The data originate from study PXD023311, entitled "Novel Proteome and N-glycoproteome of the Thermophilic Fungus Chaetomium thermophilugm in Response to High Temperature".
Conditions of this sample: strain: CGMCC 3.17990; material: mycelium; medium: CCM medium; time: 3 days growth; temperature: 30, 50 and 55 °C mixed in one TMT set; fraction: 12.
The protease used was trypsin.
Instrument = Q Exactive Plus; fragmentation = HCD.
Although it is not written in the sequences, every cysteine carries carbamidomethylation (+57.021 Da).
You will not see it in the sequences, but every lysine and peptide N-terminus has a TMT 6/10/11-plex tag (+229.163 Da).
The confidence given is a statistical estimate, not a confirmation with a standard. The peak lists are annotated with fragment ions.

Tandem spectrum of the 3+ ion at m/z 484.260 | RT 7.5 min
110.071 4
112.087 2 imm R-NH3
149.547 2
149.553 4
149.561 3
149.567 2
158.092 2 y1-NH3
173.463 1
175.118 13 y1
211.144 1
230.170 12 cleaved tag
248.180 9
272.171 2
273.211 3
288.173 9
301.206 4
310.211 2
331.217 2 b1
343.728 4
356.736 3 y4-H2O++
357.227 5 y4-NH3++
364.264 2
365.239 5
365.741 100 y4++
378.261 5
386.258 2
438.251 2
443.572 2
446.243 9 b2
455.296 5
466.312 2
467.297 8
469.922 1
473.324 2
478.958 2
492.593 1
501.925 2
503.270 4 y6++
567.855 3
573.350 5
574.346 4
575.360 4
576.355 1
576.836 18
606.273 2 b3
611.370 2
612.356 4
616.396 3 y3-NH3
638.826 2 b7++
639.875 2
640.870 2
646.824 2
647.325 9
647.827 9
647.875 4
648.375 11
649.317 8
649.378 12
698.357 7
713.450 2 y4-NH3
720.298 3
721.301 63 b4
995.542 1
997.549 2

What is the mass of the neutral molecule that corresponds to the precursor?
Neutral mass: 1449.758 Da; formula: (m/z − 1.00728) × 3.

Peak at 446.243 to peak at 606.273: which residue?
The residue matching the gap of 160.030 is cysteine (C) with carbamidomethylation, residue mass 160.031.

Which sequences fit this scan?
TDCDPTKR (prob. 95%)

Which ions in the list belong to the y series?
y1, y4 and y6.

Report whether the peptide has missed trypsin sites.
The chain stayed uncut after K7, which makes 1.

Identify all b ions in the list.
b1, b2, b3, b4 and b7.